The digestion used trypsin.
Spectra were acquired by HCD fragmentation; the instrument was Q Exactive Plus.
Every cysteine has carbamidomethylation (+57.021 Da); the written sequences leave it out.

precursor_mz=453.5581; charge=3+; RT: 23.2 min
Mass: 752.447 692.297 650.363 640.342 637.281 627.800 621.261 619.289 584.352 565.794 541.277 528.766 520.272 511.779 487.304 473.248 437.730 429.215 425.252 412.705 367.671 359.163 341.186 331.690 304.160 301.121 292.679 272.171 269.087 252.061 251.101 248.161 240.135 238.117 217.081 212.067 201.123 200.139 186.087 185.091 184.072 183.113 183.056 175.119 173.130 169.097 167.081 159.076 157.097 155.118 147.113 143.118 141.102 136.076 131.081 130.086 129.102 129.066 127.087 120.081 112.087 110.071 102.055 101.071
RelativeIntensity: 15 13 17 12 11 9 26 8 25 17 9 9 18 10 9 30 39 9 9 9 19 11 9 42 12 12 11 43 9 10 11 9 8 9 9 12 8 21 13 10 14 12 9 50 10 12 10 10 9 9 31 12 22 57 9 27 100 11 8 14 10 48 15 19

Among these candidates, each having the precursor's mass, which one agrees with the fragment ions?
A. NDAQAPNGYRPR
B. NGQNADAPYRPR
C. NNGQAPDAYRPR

Option C. Matching b and y ions: 2 for A, 4 for B and 6 for C.

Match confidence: very high
Peak assignments:
immonium Q	101.071
immonium R-NH3	112.087
immonium Y	136.076
y1	175.119
b2-NH3	212.067
b3-NH3	269.087
y2	272.171
y5²⁺	331.690
y7-NH3²⁺	429.215
y7²⁺	437.730
y8²⁺	473.248
y9-NH3²⁺	528.766
y10²⁺	565.794